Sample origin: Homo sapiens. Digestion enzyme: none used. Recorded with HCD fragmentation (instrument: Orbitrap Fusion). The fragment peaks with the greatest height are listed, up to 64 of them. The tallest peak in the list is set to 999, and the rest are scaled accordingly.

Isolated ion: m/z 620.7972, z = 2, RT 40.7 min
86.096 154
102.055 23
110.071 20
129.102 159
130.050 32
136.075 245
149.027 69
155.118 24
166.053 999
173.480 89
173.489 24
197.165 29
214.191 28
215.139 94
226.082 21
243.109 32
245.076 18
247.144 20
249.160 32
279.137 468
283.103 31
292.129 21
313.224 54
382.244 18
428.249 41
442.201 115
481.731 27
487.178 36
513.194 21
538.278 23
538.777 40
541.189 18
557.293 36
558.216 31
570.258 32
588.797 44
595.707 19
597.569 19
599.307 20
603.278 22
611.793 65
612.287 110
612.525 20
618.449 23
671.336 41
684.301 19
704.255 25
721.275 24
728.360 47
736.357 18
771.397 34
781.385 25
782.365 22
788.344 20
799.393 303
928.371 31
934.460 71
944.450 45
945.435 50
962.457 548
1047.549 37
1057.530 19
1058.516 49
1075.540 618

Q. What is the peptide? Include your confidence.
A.
1. KIADENGAYLM[+15.9949] (confidence 99%)

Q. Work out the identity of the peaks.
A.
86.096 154 immonium L/I
102.055 23 immonium E
110.071 20 n/a
129.102 159 n/a
130.050 32 n/a
136.075 245 immonium Y
149.027 69 n/a
155.118 24 n/a
166.053 999 y1+
173.480 89 n/a
173.489 24 n/a
197.165 29 n/a
214.191 28 a2+
215.139 94 y2-CH4SO+
226.082 21 n/a
243.109 32 int(NGA)
245.076 18 int(DE)
247.144 20 n/a
249.160 32 n/a
279.137 468 y2+
283.103 31 n/a
292.129 21 int(GAY)
313.224 54 b3+
382.244 18 n/a
428.249 41 b4+
442.201 115 y3+
481.731 27 b9++
487.178 36 n/a
513.194 21 n/a
538.278 23 b10++
538.777 40 n/a
541.189 18 n/a
557.293 36 b5+
558.216 31 n/a
570.258 32 y5+
588.797 44 precursor-CH4SO++
595.707 19 n/a
597.569 19 n/a
599.307 20 n/a
603.278 22 n/a
611.793 65 precursor-H2O++
612.287 110 precursor-NH3++
612.525 20 n/a
618.449 23 n/a
671.336 41 b6+
684.301 19 y6+
704.255 25 n/a
721.275 24 n/a
728.360 47 b7+
736.357 18 n/a
771.397 34 a8+
781.385 25 b8-H2O+
782.365 22 b8-NH3+
788.344 20 n/a
799.393 303 b8+
928.371 31 y8+
934.460 71 a9+
944.450 45 b9-H2O+
945.435 50 b9-NH3+
962.457 548 b9+
1047.549 37 a10+
1057.530 19 b10-H2O+
1058.516 49 b10-NH3+
1075.540 618 b10+